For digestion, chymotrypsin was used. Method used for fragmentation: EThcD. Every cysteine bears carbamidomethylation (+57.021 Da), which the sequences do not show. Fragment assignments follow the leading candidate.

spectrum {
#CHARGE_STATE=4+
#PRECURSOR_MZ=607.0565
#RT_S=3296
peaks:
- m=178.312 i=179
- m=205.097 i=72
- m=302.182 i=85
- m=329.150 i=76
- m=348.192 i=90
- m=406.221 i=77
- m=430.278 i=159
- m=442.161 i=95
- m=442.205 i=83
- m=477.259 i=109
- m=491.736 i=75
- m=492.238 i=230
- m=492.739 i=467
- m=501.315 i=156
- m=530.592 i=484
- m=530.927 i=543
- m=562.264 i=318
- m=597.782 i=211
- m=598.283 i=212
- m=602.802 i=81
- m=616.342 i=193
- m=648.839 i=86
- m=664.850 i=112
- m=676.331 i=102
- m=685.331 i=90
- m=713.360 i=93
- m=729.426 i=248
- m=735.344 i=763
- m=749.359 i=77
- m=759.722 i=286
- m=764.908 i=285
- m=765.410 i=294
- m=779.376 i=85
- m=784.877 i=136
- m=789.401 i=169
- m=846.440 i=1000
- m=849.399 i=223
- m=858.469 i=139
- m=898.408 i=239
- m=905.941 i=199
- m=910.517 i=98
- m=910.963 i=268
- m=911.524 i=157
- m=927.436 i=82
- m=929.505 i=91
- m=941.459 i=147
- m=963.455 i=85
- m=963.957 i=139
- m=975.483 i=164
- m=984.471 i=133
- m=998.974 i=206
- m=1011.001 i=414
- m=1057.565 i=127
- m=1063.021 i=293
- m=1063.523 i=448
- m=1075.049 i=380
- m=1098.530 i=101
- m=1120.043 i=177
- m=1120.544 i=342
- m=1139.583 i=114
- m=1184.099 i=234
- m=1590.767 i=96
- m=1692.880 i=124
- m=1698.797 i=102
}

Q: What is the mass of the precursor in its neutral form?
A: 2424.197 Da; that is (m/z − 1.00728) times 4.

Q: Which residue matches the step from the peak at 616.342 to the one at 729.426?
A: That is a gap of 113.084, so it matches leucine or isoleucine (L/I) (residue mass 113.084).

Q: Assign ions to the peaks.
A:
406.221	z(3)
477.259	z(4)
735.344	z(6)
898.408	z(7)
1098.530	z(9)
685.331	z(11)^2
749.359	z(12)^2
784.877	z(13)^2
849.399	z(14)^2
905.941	z(15)^2
963.455	z(16)^2
998.974	z(17)^2
1063.021	z(18)^2
1120.043	z(19)^2
302.182	c(3)
430.278	c(4)
501.315	c(5)
616.342	c(6)
729.426	c(7)
858.469	c(8)
929.505	c(9)
1057.565	c(10)
664.850	c(12)^2
764.908	c(14)^2
846.440	c(15)^2
910.963	c(16)^2
975.483	c(17)^2
1011.001	c(18)^2
1075.049	c(19)^2
759.722	c(20)^3
1698.797	z(14)+H
348.192	b(7)-NH3^2
602.802	prec-NH3^4
765.410	c(14)^2 iso1
963.957	z(16)^2 iso1
1063.523	z(18)^2 iso1
1120.544	z(19)^2 iso1

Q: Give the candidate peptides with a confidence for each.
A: IGNKADLEAQRDVTYEEAKQF
Chance of being right: 99%